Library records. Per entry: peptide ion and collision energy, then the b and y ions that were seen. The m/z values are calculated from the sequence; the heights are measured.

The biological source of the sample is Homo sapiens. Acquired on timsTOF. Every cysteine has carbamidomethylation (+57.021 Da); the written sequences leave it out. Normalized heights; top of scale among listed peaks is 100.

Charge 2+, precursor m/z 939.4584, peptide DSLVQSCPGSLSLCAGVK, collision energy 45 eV
316.15 | 83 "b(3)+"
415.22 | 43 "b(4)+"
534.27 | 79 "y(5)+"
543.28 | 26 "b(5)+"
630.31 | 6 "b(6)+"
734.39 | 70 "y(7)+"
847.47 | 39 "y(8)+"
991.52 | 43 "y(10)+"
1088.58 | 100 "y(11)+"
1248.61 | 21 "y(12)+"
1335.64 | 32 "y(13)+"
1463.70 | 30 "y(14)+"

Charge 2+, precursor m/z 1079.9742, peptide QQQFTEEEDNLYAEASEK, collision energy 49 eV
363.19 | 43 "y(3)+"
434.22 | 59 "y(4)+"
563.27 | 63 "y(5)+"
634.30 | 64 "y(6)+"
797.37 | 100 "y(7)+"
1024.49 | 44 "y(9)+"
1139.52 | 42 "y(10)+"

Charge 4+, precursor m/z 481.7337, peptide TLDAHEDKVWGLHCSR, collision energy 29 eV
215.14 | 21 "b(2)+"
262.15 | 67 "y(2)+"
422.18 | 52 "y(3)+"
505.25 | 65 "b(9)++"
538.26 | 63 "b(5)+"
559.24 | 100 "y(4)+"
598.29 | 76 "b(10)++"
629.31 | 41 "y(10)++"
693.83 | 52 "y(11)++"
762.36 | 32 "y(12)++"
915.43 | 64 "y(7)+"